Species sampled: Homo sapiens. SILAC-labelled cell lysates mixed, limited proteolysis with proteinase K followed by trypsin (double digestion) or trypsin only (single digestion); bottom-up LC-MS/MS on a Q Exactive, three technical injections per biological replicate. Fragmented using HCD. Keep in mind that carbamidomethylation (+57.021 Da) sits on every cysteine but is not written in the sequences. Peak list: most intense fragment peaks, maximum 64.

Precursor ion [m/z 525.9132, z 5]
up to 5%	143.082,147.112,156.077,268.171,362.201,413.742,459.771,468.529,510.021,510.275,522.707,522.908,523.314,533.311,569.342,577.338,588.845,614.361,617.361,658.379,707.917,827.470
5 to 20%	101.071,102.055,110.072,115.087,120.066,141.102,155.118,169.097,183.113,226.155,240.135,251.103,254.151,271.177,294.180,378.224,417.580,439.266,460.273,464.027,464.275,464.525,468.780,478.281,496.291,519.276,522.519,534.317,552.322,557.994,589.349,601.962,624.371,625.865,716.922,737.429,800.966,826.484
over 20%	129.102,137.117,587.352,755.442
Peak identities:
* 129.102 = y(1)-H2O
* 755.442 = y(8)
* 587.352 = y(6)
* 378.224 = y(8)++
* 625.865 = y(13)++
* 826.484 = y(9)
* 240.135 = int. AAP
* 183.113 = b(2)-NH3
* 624.371 = b(19)+++
* 439.266 = b(5)
* 254.151 = b(3)-NH3
* 716.922 = y(15)-NH3++
* 101.071 = Q immonium
* 417.580 = y(13)+++
* 737.429 = y(8)-H2O
* 496.291 = int. PAQKA
* 557.994 = b(17)+++
* 271.177 = b(3)
* 468.780 = y(10)-H2O++
* 589.349 = b(12)++ isotope
* 294.180 = y(6)++
* 413.742 = y(9)++
* 588.845 = b(12)++
* 362.201 = y(4)
* 533.311 = y(11)-NH3++
* 147.112 = y(1)
* 577.338 = y(12)++
* 569.342 = y(6)-H2O
First choice: KAAPAPKAQKGQKAPAQKAPAPKASGK
Estimated probability: 0.90
Modified residues: none
Protein: Large ribosomal subunit protein eL14 (RPL14, P50914)
Organism: Homo sapiens
Measured neutral mass: 2624.530 Da
Order taken from the database: K1-A3, P4-A5, P6-Q12, K13-A14, A16-Q17, P20-A21, P22-K23, A24-G26